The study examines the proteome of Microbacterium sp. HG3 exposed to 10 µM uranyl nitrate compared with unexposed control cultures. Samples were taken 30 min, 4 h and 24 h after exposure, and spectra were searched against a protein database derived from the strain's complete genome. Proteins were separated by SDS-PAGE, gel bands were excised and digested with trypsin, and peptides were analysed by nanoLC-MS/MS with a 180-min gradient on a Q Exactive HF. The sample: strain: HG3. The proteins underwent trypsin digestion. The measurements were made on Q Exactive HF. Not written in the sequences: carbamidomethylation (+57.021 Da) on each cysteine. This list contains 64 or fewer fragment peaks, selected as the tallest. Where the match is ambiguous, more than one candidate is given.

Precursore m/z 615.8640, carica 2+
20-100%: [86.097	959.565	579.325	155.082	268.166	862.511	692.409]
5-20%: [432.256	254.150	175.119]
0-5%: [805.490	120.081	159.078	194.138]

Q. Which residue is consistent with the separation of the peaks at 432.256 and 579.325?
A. The gap comes to 147.069. The residue that fits is phenylalanine (F), residue mass 147.068.

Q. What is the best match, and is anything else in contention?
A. ASIPGLLFASVR
Match confidence: 0.99
Also possible: nothing close

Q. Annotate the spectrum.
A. 175.119 y1; 432.256 y4; 579.325 y5; 692.409 y6; 805.490 y7; 862.511 y8; 959.565 y9; 159.078 b2; 254.150 b3-H2O; 155.082 int(PG); 268.166 int(IPG); 86.097 imm L/I; 120.081 imm F

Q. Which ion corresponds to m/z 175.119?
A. The m/z 175.119 peak is y1, meaning the last residue (R), charge 1+.

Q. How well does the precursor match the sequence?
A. Calc. m/z 615.8639, error +0.2 ppm.